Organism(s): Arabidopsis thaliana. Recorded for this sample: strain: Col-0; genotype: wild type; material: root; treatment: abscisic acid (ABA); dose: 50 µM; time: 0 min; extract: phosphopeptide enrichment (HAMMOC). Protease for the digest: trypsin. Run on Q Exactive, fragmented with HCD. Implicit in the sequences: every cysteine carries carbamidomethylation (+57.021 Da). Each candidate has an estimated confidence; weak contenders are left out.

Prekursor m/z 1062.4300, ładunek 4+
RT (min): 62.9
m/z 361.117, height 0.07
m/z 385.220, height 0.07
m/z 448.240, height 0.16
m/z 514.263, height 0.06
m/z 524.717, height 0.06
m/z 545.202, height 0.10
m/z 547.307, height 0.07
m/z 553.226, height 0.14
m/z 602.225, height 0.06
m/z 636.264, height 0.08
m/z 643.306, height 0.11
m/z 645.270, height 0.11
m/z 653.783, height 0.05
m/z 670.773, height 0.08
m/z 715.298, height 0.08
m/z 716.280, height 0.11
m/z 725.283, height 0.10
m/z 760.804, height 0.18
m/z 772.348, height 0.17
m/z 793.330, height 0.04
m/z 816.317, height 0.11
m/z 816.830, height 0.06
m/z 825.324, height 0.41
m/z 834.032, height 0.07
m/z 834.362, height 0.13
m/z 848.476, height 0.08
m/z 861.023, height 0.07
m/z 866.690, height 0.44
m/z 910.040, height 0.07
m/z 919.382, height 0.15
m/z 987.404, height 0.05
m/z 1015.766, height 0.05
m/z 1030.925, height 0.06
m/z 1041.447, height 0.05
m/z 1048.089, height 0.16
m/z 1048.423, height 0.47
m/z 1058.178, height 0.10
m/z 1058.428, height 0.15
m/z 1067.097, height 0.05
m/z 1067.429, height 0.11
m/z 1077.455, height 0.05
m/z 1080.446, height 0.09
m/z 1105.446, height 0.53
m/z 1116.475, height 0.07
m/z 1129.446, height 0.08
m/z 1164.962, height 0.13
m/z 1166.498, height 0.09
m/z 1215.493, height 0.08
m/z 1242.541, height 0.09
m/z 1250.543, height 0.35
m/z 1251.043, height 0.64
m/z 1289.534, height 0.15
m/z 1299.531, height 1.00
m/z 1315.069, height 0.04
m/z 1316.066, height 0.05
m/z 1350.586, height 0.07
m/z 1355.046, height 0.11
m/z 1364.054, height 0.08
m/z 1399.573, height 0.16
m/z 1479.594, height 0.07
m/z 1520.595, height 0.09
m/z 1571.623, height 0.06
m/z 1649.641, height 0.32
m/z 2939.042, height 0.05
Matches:
1. RVEEEEM[Oxidation]EGPSCAEPATAVES[Phospho]DDHQCEDDSTLVTEAK (prob. 40%)
2. RVEEEEM[Oxidation]EGPSCAEPATAVESDDHQCEDDS[Phospho]TLVTEAK (prob. 40%)
3. RVEEEEM[Oxidation]EGPSCAEPATAVESDDHQCEDDST[Phospho]LVTEAK (prob. 15%)
Precursor neutral mass: 4245.691 Da
Identified fragments for the first candidate: {"y4": 448.24, "y5": 547.31, "y8": 848.48, "y19^2+": 1129.45, "y20^2+": 1164.96, "y21^2+": 1215.49, "y23^2+": 1299.53, "y23^3+": 866.69, "y24^2+": 1364.05, "y25^2+": 1399.57, "y26^2+": 1479.59, "y28^2+": 1571.62, "y28^3+": 1048.09, "y29^3+": 1067.10, "b3": 385.22, "b4": 514.26, "b5": 643.31, "b6": 772.35, "b7": 919.38, "b8": 1048.42, "b8^2+": 524.72, "b9": 1105.45, "b9^2+": 553.23, "b11": 1289.53, "b11^2+": 645.27, "b12^2+": 725.28, "b13": 1520.60, "b13^2+": 760.80, "b14": 1649.64, "b14^2+": 825.32, "y18-98^2+": 1030.93, "y19-98^2+": 1080.45, "y21-98^2+": 1166.50, "y23-98^2+": 1250.54, "y24-98^2+": 1315.07, "y24-18^2+": 1355.05, "b9-64": 1041.45, "b11-18^2+": 636.26, "b12-18^2+": 716.28, "b14-18^2+": 816.32, "a9": 1077.46, "precursor-17^4+": 1058.18, "internal CAE": 361.12, "internal PSCAE": 545.20, "precursor-17^4+ isotope": 1058.43, "y29^3+ isotope": 1067.43, "y23-98^2+ isotope": 1251.04}